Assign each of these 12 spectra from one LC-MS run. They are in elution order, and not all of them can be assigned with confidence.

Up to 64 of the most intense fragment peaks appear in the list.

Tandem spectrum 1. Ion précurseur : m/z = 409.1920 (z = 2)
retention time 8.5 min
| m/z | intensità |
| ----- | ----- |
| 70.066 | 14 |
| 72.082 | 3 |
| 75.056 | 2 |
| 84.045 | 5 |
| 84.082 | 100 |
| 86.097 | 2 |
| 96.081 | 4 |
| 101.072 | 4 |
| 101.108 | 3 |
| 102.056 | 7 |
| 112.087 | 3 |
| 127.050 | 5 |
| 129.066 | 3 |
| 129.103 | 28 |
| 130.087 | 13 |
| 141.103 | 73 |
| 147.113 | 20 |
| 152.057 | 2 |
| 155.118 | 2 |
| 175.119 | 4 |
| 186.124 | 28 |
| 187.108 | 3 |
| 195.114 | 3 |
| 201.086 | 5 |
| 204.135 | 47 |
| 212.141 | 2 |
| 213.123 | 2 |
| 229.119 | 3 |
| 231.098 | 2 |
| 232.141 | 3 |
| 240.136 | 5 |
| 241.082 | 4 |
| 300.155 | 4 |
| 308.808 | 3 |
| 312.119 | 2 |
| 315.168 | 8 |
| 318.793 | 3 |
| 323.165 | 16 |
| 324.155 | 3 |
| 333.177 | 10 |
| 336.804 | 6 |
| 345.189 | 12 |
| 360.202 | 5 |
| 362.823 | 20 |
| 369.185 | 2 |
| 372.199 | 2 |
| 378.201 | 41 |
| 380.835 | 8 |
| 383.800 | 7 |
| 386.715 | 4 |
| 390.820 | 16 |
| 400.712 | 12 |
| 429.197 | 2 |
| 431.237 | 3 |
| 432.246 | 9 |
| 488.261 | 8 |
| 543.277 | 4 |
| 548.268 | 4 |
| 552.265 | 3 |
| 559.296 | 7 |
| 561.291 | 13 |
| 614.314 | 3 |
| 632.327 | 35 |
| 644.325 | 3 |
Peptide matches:
#1 EEAGAQGR, 0.90
Mods: none
Theoretical neutral mass: 816.3726 Da
Bonds covered: 6 of 7
Stretches of unproven order: none
Interpreted peaks: 175.119 is y1 +R; 232.141 is y2 +G; 360.202 is y3 +Q; 431.237 is y4 +A; 488.261 is y5 +G; 559.296 is y6 +A; 241.082 is b2-H2O; 312.119 is b3-H2O; 102.056 is a1; 231.098 is a2; 84.045 is imm. E-H2O; 101.072 is imm. Q; 112.087 is imm. R-NH3

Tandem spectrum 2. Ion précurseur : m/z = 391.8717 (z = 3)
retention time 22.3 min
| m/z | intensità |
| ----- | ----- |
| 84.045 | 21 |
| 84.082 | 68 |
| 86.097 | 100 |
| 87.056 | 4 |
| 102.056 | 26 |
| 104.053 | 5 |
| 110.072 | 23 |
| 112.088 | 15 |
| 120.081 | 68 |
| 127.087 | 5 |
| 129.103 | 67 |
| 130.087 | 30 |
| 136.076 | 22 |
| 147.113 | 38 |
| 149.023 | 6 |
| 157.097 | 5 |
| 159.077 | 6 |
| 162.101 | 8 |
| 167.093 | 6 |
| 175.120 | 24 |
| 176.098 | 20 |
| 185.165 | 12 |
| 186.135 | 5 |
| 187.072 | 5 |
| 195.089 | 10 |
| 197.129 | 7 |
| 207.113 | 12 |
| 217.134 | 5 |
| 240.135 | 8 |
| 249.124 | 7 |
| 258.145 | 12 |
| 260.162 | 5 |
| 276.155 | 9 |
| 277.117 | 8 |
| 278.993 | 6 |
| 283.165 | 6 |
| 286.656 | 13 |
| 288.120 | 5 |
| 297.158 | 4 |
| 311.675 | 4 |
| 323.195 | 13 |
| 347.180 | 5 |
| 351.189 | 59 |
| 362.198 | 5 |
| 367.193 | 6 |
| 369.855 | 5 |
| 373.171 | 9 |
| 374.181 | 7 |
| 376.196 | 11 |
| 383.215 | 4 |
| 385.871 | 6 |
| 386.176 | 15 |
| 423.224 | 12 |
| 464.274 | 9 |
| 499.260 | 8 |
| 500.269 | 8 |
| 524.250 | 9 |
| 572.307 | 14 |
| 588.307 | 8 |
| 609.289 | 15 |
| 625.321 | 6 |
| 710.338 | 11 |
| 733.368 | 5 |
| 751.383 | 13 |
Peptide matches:
#1 [Carbamidomethyl]-RHLTGEFEK, 0.45
#2 RH[Carbamidomethyl]LTGEFEK, 0.25
#3 something unlisted, 0.30
The fragments leave the site open.
Interpreted peaks for the leading candidate: 147.113 is y1 +K; 276.155 is y2 +E; 423.224 is y3 +F; 609.289 is y5 +GE; 710.338 is y6 +T; 351.189 is b2 +[Carbamidomethyl]-RH; 176.098 is b2²⁺; 464.274 is b3 +L; 283.165 is b4²⁺ +T; 311.675 is b5²⁺ +G; 751.383 is b6 +E; 376.196 is b6²⁺; 129.103 is y1-H2O; 130.087 is y1-NH3; 258.145 is y2-H2O; 167.093 is b2-H2O²⁺; 733.368 is b6-H2O; 367.193 is b6-H2O²⁺; 186.135 is a1; 323.195 is a2; 385.871 is p-H2O³⁺; 159.077 is internal TG; 187.072 is internal GE; 249.124 is internal EF-CO; 277.117 is internal EF; 288.120 is internal TGE; 84.045 is imm. E-H2O; 84.082 is imm. K-NH3; 86.097 is imm. L/I; 102.056 is imm. E; 110.072 is imm. H; 112.088 is imm. R-NH3; 120.081 is imm. F

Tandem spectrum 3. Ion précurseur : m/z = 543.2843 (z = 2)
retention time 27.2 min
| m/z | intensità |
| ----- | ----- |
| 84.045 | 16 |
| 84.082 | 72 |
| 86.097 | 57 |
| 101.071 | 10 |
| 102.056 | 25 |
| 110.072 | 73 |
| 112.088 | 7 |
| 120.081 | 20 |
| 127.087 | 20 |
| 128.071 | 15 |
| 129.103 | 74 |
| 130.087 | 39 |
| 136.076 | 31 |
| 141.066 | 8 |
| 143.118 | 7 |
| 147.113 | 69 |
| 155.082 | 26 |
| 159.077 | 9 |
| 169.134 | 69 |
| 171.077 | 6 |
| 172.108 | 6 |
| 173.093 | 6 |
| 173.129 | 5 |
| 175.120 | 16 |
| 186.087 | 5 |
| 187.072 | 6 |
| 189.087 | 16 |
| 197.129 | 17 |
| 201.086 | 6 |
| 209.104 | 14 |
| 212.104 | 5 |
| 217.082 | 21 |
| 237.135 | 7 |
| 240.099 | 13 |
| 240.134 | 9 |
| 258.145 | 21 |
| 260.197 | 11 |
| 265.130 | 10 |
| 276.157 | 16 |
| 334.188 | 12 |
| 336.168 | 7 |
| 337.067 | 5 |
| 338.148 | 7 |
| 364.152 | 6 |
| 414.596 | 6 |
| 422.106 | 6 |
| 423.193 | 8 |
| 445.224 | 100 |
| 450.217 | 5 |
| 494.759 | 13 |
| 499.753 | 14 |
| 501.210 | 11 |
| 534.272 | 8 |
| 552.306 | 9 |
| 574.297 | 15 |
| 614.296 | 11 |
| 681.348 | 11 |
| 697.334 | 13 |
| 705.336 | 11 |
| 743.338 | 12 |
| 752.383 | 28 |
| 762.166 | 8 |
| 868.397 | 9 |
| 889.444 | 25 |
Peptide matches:
#1 PVHAEYLEK, 0.99
Mods: none
Theoretical neutral mass: 1084.5553 Da
Bonds covered: 8 of 8
Stretches of unproven order: none
Interpreted peaks: 147.113 is y1 +K; 276.157 is y2 +E; 552.306 is y4 +YL; 681.348 is y5 +E; 752.383 is y6 +A; 889.444 is y7 +H; 445.224 is y7²⁺; 494.759 is y8²⁺ +V; 197.129 is b2 +PV; 334.188 is b3 +H; 534.272 is b5 +AE; 697.334 is b6 +Y; 129.103 is y1-H2O; 130.087 is y1-NH3; 258.145 is y2-H2O; 169.134 is a2; 173.093 is internal AE-CO; 201.086 is internal AE; 209.104 is internal HA; 237.135 is internal VH; 338.148 is internal HAE; 364.152 is internal AEY; 501.210 is internal HAEY; 84.045 is imm. E-H2O; 84.082 is imm. K-NH3; 86.097 is imm. L/I; 102.056 is imm. E; 110.072 is imm. H; 136.076 is imm. Y

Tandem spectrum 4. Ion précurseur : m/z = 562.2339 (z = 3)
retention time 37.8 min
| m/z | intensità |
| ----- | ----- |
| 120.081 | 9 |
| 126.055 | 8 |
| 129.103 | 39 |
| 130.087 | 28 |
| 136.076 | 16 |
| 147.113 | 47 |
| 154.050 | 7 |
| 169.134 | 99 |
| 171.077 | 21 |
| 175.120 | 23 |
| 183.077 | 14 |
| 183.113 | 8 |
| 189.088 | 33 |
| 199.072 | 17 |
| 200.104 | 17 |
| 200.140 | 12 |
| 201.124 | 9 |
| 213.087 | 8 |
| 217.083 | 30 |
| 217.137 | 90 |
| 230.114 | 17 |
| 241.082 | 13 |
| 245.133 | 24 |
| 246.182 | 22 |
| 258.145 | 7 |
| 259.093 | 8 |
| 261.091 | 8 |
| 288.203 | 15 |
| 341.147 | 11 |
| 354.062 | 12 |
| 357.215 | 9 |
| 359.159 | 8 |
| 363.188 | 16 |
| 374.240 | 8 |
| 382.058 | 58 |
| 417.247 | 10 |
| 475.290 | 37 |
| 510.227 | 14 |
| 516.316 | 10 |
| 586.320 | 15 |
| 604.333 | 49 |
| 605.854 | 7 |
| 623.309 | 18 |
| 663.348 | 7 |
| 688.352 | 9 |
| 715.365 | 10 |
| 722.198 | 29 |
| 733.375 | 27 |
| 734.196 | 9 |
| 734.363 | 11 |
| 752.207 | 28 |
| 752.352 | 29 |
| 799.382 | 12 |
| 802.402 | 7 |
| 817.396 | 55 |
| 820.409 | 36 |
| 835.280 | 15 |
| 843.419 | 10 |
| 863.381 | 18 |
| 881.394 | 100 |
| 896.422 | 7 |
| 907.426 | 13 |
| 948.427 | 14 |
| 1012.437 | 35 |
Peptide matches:
#1 AQEPESGLSEETQVK with an iron(III) ion in place of three protons (+52.911 Da) (unlocalised), 0.90
Interpreted peaks: 147.113 is y1 +K; 246.182 is y2 +V; 374.240 is y3 +Q; 475.290 is y4 +T; 604.333 is y5 +E; 733.375 is y6 +E; 820.409 is y7 +S; 200.104 is b2 +AQ; 382.058 is b3 +E[Cation:Fe]; 752.207 is b7; 129.103 is y1-H2O; 130.087 is y1-NH3; 357.215 is y3-NH3; 586.320 is y5-H2O; 715.365 is y6-H2O; 802.402 is y7-H2O; 183.077 is b2-NH3; 734.196 is b7-H2O; 354.062 is a3; 258.145 is internal SGL; 341.147 is internal ETQ-H2O; 359.159 is internal ETQ

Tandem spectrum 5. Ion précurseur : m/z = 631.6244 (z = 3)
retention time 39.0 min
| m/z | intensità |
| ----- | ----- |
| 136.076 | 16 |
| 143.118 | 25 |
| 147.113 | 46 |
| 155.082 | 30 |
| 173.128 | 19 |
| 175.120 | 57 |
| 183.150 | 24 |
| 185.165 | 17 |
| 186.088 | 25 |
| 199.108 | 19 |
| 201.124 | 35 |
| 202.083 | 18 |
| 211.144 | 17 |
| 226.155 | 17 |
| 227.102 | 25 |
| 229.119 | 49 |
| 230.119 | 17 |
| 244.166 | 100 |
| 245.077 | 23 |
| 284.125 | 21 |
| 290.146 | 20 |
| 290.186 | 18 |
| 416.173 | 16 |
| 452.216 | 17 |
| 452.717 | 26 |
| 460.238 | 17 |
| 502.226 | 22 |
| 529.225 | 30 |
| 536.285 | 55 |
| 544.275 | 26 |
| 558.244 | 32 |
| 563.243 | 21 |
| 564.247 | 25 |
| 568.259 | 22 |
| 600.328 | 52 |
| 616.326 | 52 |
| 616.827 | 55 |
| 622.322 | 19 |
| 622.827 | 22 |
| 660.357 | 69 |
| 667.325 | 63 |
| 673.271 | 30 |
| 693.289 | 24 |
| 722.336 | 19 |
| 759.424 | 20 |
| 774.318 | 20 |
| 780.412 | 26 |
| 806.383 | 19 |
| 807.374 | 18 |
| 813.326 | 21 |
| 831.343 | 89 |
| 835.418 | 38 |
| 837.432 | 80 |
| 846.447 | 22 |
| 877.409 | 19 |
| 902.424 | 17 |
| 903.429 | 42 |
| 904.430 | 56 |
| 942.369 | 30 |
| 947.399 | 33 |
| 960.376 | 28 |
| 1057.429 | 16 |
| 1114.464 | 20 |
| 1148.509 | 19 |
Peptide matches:
#1 ANDEANQSDTSVSLSEPK picked at isotope +1, 0.90
Mods: none
Theoretical neutral mass: 1890.8443 Da
Bonds covered: 7 of 17
Stretches of unproven order: A1-N2, D3-T10, S13-L14, S15-E16
Interpreted peaks: 147.113 is y1 +K; 244.166 is y2 +P; 460.238 is y4 +SE; 660.357 is y6 +SL; 759.424 is y7 +V; 846.447 is y8 +S; 186.088 is b2 +AN; 226.155 is y2-H2O

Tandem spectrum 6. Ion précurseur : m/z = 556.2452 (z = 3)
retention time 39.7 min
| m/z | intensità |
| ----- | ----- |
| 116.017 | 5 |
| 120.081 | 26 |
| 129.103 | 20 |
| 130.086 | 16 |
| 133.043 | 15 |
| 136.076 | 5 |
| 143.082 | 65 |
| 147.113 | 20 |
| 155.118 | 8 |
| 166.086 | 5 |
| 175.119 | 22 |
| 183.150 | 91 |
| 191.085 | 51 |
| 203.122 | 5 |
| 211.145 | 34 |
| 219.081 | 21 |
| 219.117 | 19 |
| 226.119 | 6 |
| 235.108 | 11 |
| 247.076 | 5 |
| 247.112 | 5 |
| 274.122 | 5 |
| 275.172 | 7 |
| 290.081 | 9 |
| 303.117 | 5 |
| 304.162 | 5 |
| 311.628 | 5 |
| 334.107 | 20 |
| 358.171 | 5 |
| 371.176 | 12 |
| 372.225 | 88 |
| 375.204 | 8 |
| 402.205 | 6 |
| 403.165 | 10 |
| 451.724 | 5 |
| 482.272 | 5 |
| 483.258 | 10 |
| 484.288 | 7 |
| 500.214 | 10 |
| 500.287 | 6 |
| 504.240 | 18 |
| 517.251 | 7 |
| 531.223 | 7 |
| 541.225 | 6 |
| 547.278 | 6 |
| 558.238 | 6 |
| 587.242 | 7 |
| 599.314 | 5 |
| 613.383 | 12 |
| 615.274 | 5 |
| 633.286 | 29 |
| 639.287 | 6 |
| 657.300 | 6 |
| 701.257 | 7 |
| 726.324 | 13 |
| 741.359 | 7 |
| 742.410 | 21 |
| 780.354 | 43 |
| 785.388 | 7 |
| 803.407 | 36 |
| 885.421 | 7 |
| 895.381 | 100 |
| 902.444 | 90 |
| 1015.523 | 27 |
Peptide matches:
#1 M[Oxidation]VDENC[Carbamidomethyl]VGFDHTVK, 0.85
#2 something unlisted, 0.15
Mods: oxidation on M1 and carbamidomethylation on C6
Theoretical neutral mass: 1665.7127 Da
Bonds covered: 5 of 13
Stretches of unproven order: M1-V2, D3-V7, G8-F9, H11-V13
Interpreted peaks: 147.113 is y1 +K; 484.288 is y4 +HTV; 599.314 is y5 +D; 803.407 is y7 +GF; 402.205 is y7²⁺; 247.112 is b2 +M[Oxidation]V; 129.103 is y1-H2O; 130.086 is y1-NH3; 785.388 is y7-H2O; 541.225 is b5-CH4SO; 701.257 is b6-CH4SO; 219.117 is a2; 120.081 is imm. F; 133.043 is imm. C(cam)

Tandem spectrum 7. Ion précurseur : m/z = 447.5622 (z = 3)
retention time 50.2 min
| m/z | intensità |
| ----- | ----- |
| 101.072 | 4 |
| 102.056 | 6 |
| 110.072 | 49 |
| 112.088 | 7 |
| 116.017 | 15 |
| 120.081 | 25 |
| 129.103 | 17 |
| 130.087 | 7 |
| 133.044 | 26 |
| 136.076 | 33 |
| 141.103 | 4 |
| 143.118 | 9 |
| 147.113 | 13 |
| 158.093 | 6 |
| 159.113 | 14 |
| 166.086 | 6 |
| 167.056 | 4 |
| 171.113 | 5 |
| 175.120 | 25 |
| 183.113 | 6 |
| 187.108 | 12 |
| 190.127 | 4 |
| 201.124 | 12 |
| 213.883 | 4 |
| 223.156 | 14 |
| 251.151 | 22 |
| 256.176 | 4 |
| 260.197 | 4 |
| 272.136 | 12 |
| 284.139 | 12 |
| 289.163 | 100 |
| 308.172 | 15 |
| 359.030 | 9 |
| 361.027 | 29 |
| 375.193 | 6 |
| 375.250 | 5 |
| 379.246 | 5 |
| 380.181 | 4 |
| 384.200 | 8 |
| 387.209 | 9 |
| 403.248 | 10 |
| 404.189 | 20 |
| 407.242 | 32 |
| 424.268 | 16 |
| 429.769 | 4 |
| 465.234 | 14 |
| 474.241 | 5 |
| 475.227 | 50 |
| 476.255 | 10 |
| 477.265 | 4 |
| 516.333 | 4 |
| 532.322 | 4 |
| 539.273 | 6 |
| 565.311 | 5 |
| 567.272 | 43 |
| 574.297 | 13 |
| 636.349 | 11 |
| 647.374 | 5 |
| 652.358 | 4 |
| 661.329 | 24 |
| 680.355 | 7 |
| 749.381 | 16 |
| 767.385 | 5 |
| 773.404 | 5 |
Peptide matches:
#1 HIGVC[Carbamidomethyl]ISVAN[Deamidated]NR, 0.50
#2 HLGVC[Carbamidomethyl]ISVAN[Deamidated]NR, 0.50
These differ only by I and L, which have the same mass.
Interpreted peaks for the leading candidate: 175.120 is y1 +R; 289.163 is y2 +N; 404.189 is y3 +N[Deamidated]; 475.227 is y4 +A; 574.297 is y5 +V; 661.329 is y6 +S; 251.151 is b2 +HI; 308.172 is b3 +G; 407.242 is b4 +V; 567.272 is b5 +C[Carbamidomethyl]; 284.139 is b5²⁺; 680.355 is b6 +I; 767.385 is b7 +S; 384.200 is b7²⁺; 158.093 is y1-NH3; 272.136 is y2-NH3; 749.381 is b7-H2O; 375.193 is b7-H2O²⁺; 223.156 is a2; 379.246 is a4; 539.273 is a5; 652.358 is a6; 143.118 is internal IG-CO; 159.113 is internal SV-CO; 171.113 is internal IG; 183.113 is internal IS-H2O; 187.108 is internal SV; 201.124 is internal IS; 110.072 is imm. H; 112.088 is imm. R-NH3; 133.044 is imm. C(cam)

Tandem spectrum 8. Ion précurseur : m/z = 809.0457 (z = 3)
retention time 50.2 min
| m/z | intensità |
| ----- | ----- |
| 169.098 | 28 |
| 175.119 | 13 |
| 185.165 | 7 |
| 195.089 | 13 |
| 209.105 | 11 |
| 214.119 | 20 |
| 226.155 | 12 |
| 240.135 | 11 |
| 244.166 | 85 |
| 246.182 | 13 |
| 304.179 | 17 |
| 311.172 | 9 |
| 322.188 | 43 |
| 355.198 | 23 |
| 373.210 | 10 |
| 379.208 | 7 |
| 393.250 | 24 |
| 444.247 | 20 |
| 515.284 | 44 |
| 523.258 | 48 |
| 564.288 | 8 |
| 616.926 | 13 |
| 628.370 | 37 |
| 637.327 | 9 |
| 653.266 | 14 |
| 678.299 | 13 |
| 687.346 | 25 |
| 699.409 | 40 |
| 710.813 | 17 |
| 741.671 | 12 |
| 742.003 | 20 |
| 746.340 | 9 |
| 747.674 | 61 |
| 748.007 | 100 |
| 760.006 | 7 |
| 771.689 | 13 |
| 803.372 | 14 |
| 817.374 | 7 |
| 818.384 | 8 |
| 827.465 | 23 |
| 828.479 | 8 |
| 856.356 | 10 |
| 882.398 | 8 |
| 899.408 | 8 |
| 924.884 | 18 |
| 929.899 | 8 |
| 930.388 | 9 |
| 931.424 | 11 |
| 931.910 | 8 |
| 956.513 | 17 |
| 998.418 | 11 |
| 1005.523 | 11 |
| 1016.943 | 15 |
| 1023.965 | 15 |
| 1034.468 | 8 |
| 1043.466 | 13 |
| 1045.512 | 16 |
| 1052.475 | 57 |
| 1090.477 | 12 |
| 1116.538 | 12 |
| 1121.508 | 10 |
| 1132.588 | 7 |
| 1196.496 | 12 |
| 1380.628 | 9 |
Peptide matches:
#1 LAHGGQVNLDMEDHRDEDFVK, 0.90
Mods: none
Theoretical neutral mass: 2424.1128 Da
Bonds covered: 9 of 20
Stretches of unproven order: L1-A2, G5-Q6, V7-D10, M11-D13, H14-D16, E17-D18, V20-K21
Interpreted peaks: 246.182 is y2 +VK; 393.250 is y3 +F; 637.327 is y5 +ED; 1045.512 is y8 +HRD; 523.258 is y8²⁺; 710.813 is y11²⁺ +MED; 931.424 is y15²⁺; 1023.965 is y17²⁺ +GQ; 1052.475 is y18²⁺ +G; 747.674 is y19³⁺ +H; 322.188 is b3 +LAH; 379.208 is b4 +G; 564.288 is b6 +GQ; 1005.523 is b10; 1380.628 is b13 +MED; 1016.943 is b18²⁺; 1090.477 is b19²⁺ +F; 1043.466 is y18-H2O²⁺; 304.179 is b3-H2O; 803.372 is p-NH3³⁺; 748.007 is y19³⁺ 13C

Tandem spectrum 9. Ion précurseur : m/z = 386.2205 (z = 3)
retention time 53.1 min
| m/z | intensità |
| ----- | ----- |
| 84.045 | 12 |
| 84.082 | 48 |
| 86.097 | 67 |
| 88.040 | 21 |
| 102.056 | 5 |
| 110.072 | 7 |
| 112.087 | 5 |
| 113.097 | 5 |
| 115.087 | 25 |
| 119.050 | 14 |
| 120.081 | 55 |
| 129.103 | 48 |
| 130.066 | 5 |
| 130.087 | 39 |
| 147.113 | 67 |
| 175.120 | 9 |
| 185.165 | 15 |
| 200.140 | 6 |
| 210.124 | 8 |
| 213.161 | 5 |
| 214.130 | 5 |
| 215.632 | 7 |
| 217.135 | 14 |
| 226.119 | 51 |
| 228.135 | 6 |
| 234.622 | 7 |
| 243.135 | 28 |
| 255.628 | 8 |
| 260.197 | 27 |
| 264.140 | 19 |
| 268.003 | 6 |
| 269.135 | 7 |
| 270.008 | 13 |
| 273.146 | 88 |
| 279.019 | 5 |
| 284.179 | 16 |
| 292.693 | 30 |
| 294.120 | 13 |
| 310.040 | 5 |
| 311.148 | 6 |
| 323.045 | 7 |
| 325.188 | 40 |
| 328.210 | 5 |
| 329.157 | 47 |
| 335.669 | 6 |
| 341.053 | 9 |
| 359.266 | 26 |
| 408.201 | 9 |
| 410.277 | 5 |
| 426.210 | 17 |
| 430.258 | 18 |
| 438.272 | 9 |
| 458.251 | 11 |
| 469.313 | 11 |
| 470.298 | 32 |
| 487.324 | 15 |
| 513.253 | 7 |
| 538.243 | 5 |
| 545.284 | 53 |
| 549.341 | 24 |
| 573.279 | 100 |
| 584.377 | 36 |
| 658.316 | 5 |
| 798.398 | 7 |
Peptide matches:
#1 DGRPFPQVIK, 0.99
Mods: none
Theoretical neutral mass: 1155.6400 Da
Bonds covered: 7 of 9
Termini: one end was not made by the enzyme
Stretches of unproven order: D1-R3
Interpreted peaks: 147.113 is y1 +K; 260.197 is y2 +I; 359.266 is y3 +V; 487.324 is y4 +Q; 584.377 is y5 +P; 292.693 is y5²⁺; 329.157 is b3 +DGR; 426.210 is b4 +P; 573.279 is b5 +F; 335.669 is b6²⁺ +P; 798.398 is b7 +Q; 129.103 is y1-H2O; 130.087 is y1-NH3; 469.313 is y4-H2O; 470.298 is y4-NH3; 284.179 is y5-NH3²⁺; 311.148 is b3-H2O; 408.201 is b4-H2O; 88.040 is a1; 545.284 is a5; 185.165 is internal VI-CO; 200.140 is internal QV-CO; 213.161 is internal VI; 214.130 is internal GR; 226.119 is internal PQ; 228.135 is internal QV; 325.188 is internal PQV; 438.272 is internal PQVI; 458.251 is internal GRPF; 84.045 is imm. Q-NH3; 84.082 is imm. K-NH3; 86.097 is imm. L/I; 112.087 is imm. R-NH3; 120.081 is imm. F

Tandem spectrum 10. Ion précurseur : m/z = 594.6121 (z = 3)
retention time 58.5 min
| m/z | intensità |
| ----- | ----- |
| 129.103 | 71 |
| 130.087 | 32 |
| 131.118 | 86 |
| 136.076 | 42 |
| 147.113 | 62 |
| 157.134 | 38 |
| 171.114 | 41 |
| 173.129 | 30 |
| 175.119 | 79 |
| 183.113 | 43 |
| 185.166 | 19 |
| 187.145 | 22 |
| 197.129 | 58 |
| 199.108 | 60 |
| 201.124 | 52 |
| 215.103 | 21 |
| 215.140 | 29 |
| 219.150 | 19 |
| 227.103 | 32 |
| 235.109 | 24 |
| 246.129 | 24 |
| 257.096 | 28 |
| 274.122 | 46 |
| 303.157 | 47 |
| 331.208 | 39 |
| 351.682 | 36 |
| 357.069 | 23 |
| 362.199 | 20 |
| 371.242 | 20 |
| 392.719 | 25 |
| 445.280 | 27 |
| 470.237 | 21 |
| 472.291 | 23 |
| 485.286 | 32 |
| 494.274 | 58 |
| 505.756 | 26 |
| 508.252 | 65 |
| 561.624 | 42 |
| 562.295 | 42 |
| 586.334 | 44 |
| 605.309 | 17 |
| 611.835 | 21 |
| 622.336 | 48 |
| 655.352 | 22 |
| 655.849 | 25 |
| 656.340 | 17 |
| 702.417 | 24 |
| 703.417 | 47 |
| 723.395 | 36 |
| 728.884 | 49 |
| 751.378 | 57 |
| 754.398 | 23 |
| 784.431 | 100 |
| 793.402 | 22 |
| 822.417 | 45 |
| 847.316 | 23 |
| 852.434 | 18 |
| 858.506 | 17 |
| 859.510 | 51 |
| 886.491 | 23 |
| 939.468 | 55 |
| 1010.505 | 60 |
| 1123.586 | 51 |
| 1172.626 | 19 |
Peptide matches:
#1 VDATEESDLAQ[Deamidated]QYGVR, 0.98
Mods: deamidation on Q11
Theoretical neutral mass: 1780.8115 Da
Bonds covered: 7 of 15
Stretches of unproven order: V1-D2, A3-L9, G14-V15
Interpreted peaks: 175.119 is y1 +R; 331.208 is y3 +GV; 494.274 is y4 +Y; 622.336 is y5 +Q; 751.378 is y6 +Q[Deamidated]; 822.417 is y7 +A; 215.103 is b2 +VD; 605.309 is y5-NH3; 303.157 is y5-NH3²⁺; 136.076 is imm. Y

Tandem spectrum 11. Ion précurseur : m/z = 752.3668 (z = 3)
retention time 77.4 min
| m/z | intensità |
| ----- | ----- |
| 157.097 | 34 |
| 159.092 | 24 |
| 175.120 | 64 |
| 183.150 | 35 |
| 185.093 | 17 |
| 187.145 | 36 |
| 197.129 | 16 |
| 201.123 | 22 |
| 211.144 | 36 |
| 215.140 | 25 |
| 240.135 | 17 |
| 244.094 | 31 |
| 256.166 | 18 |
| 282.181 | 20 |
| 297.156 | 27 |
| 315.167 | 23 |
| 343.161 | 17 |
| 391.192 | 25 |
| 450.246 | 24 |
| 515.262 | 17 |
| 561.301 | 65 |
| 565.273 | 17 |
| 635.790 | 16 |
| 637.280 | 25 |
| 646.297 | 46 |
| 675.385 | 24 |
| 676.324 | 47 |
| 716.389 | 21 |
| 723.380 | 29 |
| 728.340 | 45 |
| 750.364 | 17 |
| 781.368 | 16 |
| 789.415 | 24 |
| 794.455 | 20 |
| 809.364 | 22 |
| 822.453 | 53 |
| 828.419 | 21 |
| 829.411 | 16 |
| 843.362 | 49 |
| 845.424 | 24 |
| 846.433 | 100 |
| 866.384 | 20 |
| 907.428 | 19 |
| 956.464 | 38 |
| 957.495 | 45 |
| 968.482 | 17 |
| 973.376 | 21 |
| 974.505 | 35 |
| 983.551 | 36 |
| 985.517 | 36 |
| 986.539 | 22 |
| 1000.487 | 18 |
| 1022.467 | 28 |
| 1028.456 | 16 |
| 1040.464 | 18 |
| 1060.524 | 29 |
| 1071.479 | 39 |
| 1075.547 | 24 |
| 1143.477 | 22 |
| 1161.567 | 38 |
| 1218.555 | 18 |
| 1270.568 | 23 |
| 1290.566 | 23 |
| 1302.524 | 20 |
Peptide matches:
#1 ADGVVLM[Oxidation]YDITSQESFAHVR picked at isotope +1, 0.90
Mods: oxidation on M7
Theoretical neutral mass: 2253.0736 Da
Bonds covered: 7 of 19
Stretches of unproven order: A1-G3, V5-I10, S12-Q13, S15-V19
Interpreted peaks: 175.120 is y1 +R; 716.389 is y6; 845.424 is y7 +E; 1060.524 is y9 +SQ; 1161.567 is y10 +T; 956.464 is y16²⁺; 244.094 is b3 +ADG; 343.161 is b4 +V; 315.167 is a4; 846.433 is y7 13C

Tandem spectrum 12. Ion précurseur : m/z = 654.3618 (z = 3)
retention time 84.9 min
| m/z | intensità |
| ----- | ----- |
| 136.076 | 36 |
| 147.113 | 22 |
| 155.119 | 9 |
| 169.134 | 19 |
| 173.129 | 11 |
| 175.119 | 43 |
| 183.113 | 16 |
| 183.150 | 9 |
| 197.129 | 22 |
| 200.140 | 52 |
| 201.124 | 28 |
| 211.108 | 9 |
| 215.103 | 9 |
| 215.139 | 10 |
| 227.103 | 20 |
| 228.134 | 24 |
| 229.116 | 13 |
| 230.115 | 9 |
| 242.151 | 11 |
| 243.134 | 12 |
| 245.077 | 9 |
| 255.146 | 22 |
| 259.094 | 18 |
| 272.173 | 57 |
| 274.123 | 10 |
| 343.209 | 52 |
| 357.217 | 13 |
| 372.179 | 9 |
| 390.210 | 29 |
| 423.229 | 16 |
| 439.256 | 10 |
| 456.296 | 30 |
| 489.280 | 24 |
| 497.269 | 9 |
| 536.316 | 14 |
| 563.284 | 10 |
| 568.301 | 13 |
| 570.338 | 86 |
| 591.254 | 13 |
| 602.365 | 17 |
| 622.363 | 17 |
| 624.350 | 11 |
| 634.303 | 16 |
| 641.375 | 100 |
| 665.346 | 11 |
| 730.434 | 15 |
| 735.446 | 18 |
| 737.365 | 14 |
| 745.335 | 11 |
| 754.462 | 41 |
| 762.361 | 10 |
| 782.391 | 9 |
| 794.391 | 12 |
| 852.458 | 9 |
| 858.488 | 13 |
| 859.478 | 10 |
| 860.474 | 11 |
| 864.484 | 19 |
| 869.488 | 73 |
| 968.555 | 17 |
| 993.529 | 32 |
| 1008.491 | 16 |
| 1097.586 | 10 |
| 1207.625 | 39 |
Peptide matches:
#1 AKPEPVIEEVDLANLAPR, 0.99
Mods: none
Theoretical neutral mass: 1960.0629 Da
Bonds covered: 13 of 17
Termini: one end was not made by the enzyme
Stretches of unproven order: A1-K2, P3-V6
Interpreted peaks: 175.119 is y1 +R; 272.173 is y2 +P; 343.209 is y3 +A; 456.296 is y4 +L; 570.338 is y5 +N; 641.375 is y6 +A; 754.462 is y7 +L; 869.488 is y8 +D; 968.555 is y9 +V; 200.140 is b2 +AK; 622.363 is b6; 735.446 is b7 +I; 864.484 is b8 +E; 993.529 is b9 +E; 497.269 is b9²⁺; 1207.625 is b11 +VD; 255.146 is y2-NH3; 624.350 is y6-NH3; 852.458 is y8-NH3; 183.113 is b2-NH3; 169.134 is internal PV-CO; 197.129 is internal PV; 215.103 is internal VD; 215.139 is internal IE-CO; 227.103 is internal PE; 228.134 is internal NL; 243.134 is internal IE; 259.094 is internal EE; 372.179 is internal IEE; 423.229 is internal PEPV; 439.256 is internal EPVI; 568.301 is internal PVIEE

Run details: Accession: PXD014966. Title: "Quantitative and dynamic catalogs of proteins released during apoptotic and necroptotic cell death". Source species: Homo sapiens. Sample details: time: 7 h; method: label-free. The digest was prepared with trypsin. Fragmentation | HCD.